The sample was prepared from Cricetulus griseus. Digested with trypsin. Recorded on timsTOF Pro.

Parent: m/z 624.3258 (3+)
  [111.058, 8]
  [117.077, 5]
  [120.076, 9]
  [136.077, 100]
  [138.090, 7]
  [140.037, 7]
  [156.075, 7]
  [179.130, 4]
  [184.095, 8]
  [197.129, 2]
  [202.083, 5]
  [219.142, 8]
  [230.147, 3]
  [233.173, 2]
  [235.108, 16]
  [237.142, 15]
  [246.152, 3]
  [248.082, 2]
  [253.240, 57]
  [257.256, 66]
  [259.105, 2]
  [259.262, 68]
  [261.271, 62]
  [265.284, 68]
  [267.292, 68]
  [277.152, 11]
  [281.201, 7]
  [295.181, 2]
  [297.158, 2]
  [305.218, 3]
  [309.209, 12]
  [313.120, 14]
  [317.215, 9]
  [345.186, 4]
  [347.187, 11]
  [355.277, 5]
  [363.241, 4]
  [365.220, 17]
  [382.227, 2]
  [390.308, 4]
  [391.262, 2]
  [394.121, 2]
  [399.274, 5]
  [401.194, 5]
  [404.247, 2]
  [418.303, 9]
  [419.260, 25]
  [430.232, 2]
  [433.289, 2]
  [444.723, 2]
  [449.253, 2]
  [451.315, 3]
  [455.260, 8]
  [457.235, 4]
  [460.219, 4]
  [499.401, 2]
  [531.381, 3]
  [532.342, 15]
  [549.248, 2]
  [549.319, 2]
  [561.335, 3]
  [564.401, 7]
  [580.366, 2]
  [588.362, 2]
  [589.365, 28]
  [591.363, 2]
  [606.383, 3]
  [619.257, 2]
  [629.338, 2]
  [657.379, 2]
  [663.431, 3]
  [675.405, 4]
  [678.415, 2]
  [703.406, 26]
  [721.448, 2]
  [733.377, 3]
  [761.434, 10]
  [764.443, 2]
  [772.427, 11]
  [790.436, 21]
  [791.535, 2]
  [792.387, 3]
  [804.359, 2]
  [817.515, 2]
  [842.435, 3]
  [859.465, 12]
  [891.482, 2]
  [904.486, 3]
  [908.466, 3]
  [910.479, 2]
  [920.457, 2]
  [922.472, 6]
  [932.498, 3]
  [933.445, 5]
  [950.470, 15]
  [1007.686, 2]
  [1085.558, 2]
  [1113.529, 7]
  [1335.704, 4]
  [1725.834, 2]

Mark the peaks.
136.08 imm. Y
589.37 b3
703.41 b4
419.26 b1
790.44 b5
532.34 b2
950.47 b6
772.43 b5-18
1113.53 b7
922.47 a6
933.45 b6-17
904.49 y8-17
259.11 internal GNS
391.26 a1

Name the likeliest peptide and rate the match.
* [+304.2071]-NLGNSC[+57.0215]YLNSVVQV (99%)

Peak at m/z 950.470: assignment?
m/z 950.470: b6, the first 6 residues (NLGNSC), charge 1+.